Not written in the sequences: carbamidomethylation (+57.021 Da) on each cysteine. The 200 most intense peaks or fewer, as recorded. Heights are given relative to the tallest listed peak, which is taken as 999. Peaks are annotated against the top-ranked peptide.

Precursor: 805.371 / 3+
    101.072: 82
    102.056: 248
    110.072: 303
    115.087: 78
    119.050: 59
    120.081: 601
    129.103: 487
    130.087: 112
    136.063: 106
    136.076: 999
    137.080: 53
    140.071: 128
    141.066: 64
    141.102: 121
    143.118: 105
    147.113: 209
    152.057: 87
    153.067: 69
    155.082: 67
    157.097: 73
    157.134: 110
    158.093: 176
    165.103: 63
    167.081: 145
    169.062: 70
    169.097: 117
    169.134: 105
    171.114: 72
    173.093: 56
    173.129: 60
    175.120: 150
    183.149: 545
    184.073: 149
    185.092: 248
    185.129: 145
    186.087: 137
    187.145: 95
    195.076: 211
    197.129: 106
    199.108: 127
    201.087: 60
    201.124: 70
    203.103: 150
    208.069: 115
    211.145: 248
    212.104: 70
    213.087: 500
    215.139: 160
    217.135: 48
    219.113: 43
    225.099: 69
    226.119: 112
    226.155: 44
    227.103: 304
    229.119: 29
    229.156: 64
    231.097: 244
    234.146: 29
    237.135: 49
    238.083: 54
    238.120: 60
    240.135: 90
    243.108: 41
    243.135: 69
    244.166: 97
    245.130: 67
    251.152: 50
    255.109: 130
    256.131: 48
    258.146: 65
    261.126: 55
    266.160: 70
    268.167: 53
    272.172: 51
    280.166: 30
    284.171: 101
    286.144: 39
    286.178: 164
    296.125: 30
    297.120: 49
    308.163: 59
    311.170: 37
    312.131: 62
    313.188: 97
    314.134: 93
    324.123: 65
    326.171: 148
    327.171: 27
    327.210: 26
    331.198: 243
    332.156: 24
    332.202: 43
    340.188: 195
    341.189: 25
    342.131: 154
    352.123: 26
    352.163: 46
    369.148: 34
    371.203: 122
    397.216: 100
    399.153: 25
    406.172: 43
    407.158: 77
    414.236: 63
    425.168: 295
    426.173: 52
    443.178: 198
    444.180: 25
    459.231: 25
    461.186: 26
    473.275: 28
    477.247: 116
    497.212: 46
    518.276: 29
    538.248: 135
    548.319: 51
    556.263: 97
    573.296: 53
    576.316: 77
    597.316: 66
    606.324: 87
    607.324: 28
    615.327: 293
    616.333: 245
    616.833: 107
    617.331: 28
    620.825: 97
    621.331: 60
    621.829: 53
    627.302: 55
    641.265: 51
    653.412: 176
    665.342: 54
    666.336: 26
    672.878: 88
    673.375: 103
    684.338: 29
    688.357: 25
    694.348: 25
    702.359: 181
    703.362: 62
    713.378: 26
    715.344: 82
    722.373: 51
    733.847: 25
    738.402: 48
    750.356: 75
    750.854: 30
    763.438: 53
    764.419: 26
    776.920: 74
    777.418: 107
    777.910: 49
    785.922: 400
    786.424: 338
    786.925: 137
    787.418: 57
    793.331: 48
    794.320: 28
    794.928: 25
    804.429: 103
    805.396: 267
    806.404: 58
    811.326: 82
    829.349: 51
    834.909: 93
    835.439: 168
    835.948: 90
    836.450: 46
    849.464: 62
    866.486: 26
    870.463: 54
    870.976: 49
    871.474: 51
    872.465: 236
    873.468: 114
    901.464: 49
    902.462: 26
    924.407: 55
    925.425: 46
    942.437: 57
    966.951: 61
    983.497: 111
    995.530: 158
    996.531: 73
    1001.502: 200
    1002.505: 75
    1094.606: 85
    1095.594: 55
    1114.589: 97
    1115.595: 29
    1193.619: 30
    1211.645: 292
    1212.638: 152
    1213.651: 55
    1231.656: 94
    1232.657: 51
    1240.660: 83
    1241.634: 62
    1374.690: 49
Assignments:
147.113	y1 +K
284.171	y2 +H
371.203	y3 +S
518.276	y4 +F
615.327	y5 +P
308.163	y5^2+
702.359	y6 +S
872.465	y8 +GL
1001.502	y9 +E
1114.589	y10 +I
1211.645	y11 +P
606.324	y11^2+
1374.690	y12 +Y
834.909	y14^2+ +T[Phospho]I
186.087	b2 +NA
129.103	y1-H2O
130.087	y1-NH3
266.160	y2-H2O
597.316	y5-H2O
684.338	y6-H2O
983.497	y9-H2O
1193.619	y11-H2O
785.922	y14-H3PO4^2+
901.464	y17-H3PO4^2+
169.062	b2-NH3
255.109	b3-H2O
312.131	b4-H2O
369.148	b5-H2O
497.212	b6-H2O
641.265	b8-H2O
829.349	b10-H3PO4
942.437	b11-H3PO4
158.093	a2
240.135	internal-GLS-H2O
243.108	internal-GGQ
258.146	internal-GLS
340.188	internal-PIE
101.072	Imm-Q
102.056	Imm-E
110.072	Imm-H
120.081	Imm-F
136.076	Imm-Y
137.080	Imm-Y isotope
341.189	internal-PIE isotope
703.362	y6 isotope
786.424	y14-H3PO4^2+ isotope
786.925	y14-H3PO4^2+ 2nd isotope
873.468	y8 isotope
1002.505	y9 isotope
1115.595	y10 isotope
1212.638	y11 isotope
1213.651	y11 2nd isotope
Possible sequences:
1. NASGGQGSST[Phospho]IYPIEGLSPFSHK [65%]
2. NAS[Phospho]GGQGSSTIYPIEGLSPFSHK [10%]
3. NASGGQGSSTIY[Phospho]PIEGLSPFSHK [10%]
4. NASGGQGSS[Phospho]TIYPIEGLSPFSHK [5%]
The fragments leave the site open.
Species: Neurospora crassa

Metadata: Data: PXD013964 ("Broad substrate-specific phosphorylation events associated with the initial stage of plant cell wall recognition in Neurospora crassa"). The sample analysed here came from Neurospora crassa. Proteins were cut into peptides with trypsin. Spectra from Q Exactive.